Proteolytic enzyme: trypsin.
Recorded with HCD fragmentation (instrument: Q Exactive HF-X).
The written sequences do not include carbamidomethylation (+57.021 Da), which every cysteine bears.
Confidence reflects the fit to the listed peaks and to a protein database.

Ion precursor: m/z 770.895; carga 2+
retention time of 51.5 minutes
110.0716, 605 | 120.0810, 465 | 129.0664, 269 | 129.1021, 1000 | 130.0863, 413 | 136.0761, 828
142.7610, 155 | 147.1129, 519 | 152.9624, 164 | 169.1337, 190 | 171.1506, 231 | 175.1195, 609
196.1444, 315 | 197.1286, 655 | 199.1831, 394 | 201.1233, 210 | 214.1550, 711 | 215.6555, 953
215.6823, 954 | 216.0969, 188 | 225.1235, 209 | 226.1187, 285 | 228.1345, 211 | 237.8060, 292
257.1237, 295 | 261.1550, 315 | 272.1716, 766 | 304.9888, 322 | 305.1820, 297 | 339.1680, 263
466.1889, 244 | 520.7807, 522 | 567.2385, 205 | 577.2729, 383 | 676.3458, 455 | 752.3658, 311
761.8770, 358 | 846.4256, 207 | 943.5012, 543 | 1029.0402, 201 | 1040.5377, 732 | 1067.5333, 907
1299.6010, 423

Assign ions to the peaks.
147.1129 (y1 +K), 261.1550 (y2 +N), 577.2729 (y5 +CGV), 676.3458 (y6 +V), 943.5012 (y9 +PGL), 1040.5377 (y10 +P), 520.7807 (y10^2), 752.3658 (b8), 129.1021 (y1-H2O), 130.0863 (y1-NH3), 225.1235 (b2-NH3), 339.1680 (b3-H2O), 214.1550 (a2), 761.8770 (p-H2O^2)

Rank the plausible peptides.
QIDSGPPGLVCGVNK - 0.99

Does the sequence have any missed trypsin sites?
None were missed.

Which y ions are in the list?
y1, y2, y5, y6, y9 and y10.

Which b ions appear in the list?
b8.